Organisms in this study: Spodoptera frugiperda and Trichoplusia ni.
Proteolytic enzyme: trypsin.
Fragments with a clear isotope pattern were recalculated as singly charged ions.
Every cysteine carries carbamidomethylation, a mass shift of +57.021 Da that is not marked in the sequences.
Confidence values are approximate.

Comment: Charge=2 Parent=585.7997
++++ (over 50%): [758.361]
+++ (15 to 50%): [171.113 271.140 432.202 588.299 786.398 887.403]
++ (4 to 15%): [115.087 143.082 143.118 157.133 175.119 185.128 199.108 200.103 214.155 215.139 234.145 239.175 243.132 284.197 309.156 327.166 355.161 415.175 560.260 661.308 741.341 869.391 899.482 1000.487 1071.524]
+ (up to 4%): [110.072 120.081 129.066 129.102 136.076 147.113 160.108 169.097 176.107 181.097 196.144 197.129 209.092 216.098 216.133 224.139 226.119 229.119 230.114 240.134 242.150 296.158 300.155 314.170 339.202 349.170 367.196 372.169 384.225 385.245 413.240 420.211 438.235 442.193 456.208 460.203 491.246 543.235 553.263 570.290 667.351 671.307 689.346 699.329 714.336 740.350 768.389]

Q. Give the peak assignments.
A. 143.12 is a(2); 157.13 is internal-AI-CO; 171.11 is b(2); 175.12 is y(1); 181.10 is internal-PT-H2O; 185.13 is internal-AI; 199.11 is internal-PT; 215.14 is internal-IE-CO; 226.12 is internal-QP; 230.11 is internal-TQ; 243.13 is internal-IE; 284.20 is b(3); 296.16 is internal-AIE-H2O; 309.16 is internal-PTQ-H2O; 314.17 is internal-AIE; 327.17 is internal-PTQ; 385.25 is a(4); 413.24 is b(4); 415.18 is y(3)-NH3; 432.20 is y(3); 456.21 is internal-EPTQ; 543.24 is y(4)-NH3; 560.26 is y(4); 661.31 is y(5); 740.35 is y(6)-H2O; 741.34 is y(6)-NH3; 758.36 is y(6); 869.39 is y(7)-H2O; 887.40 is y(7); 1000.49 is y(8); 1071.52 is y(9)

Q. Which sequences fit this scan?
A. VAIEPTQPCR (confidence 99%)

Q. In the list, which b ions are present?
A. b2, b3 and b4.

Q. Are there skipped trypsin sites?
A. None.

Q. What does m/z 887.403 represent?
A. That's y(7) at m/z 887.403, in other words the last 7 residues (EPTQPCR), charge 1+.

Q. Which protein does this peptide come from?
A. Sorbitol dehydrogenase (SFRICE_008856, A0A2H1WTR0, Spodoptera frugiperda), residues 87 to 96 (shared; other genes: 1).